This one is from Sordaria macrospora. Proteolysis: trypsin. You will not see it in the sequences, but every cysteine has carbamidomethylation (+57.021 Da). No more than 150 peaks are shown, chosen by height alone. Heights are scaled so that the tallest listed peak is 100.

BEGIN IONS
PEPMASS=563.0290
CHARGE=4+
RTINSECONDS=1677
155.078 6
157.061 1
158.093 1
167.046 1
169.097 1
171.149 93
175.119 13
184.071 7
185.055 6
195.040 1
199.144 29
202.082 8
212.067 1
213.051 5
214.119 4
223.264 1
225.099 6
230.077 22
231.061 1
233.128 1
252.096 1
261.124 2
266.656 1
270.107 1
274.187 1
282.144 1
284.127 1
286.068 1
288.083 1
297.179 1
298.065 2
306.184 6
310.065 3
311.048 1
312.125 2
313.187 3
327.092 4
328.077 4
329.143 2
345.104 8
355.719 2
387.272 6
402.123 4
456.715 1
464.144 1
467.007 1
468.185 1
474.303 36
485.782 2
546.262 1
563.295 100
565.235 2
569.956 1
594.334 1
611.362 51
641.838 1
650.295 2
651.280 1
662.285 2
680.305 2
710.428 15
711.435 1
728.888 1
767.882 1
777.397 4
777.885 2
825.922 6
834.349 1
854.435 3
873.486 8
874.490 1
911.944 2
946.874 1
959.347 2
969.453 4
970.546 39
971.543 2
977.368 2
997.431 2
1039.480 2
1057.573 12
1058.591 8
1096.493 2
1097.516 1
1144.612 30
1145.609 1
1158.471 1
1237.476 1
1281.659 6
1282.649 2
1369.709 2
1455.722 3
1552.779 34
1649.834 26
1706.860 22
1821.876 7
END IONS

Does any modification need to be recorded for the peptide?
No modification to report.

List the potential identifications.
1. VVNDDGPPSSHSSPYVHSLVR | 99%

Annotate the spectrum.
175.12: y1, 274.19: y2, 387.27: y3, 474.30: y4, 611.36: y5, 306.18: y5++, 710.43: y6, 355.72: y6++, 873.49: y7, 970.55: y8, 485.78: y8++, 1057.57: y9, 1144.61: y10, 1281.66: y11, 1455.72: y13, 1552.78: y14, 1649.83: y15, 1706.86: y16, 1821.88: y17, 199.14: b2, 313.19: b3, 158.09: y1-NH3, 594.33: y5-NH3, 297.18: y5-H2O++, 767.88: y14-H2O++, 171.15: a2, 202.08: internal-ND-CO, 214.12: internal-VN, 225.10: internal-SH, 230.08: internal-ND, 231.06: internal-DD, 233.13: internal-PY-CO, 261.12: internal-PY, 270.11: internal-DGP, 282.14: internal-PPS, 288.08: internal-DDG, 329.14: internal-VND, 345.10: internal-NDD, 402.12: internal-NDDG, 711.44: y6 iso1, 874.49: y7 iso1, 971.54: y8 iso1, 1145.61: y10 iso1

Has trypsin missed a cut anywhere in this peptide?
The peptide contains none.

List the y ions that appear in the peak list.
y1, y2, y3, y4, y5, y6, y7, y8, y9, y10, y11, y13, y14, y15, y16 and y17.